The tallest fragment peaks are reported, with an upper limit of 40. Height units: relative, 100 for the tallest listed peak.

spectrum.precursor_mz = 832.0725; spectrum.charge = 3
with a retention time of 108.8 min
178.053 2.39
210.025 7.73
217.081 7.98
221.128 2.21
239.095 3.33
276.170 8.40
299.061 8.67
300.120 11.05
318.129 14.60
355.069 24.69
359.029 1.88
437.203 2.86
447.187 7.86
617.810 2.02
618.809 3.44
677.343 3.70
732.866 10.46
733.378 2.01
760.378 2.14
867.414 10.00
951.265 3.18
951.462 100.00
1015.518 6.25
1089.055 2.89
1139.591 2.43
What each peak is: 618.81 is y9++, 732.87 is y11++, 867.41 is y14++, 951.46 is y16++, 1015.52 is y17++, 1089.06 is y18++, 217.08 is b2, 318.13 is b3, 300.12 is b3-H2O, 447.19 is b4-H2O, 677.34 is b13-H2O++, 276.17 is int(FK)
Assignment: SETFKPAPGDVELVQREEC[Carbamidomethyl]FR (fairly confident, 90%)
Modifications: carbamidomethylation on C19; Elemental formula: C108H168N30O36S; Matched intensity: 74%; Cleavages seen: 7 of 20; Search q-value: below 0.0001; Protein: ADP-ribose pyrophosphatase (aspP, Q9HUJ4); Organism: Pseudomonas aeruginosa

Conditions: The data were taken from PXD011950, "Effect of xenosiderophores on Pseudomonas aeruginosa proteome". The sample was taken from Pseudomonas aeruginosa PAO1. Sample conditions: strain: PAO1; material: cell lysate; medium: iron-starvation medium. Enzyme: trypsin. The instrument was Q Exactive.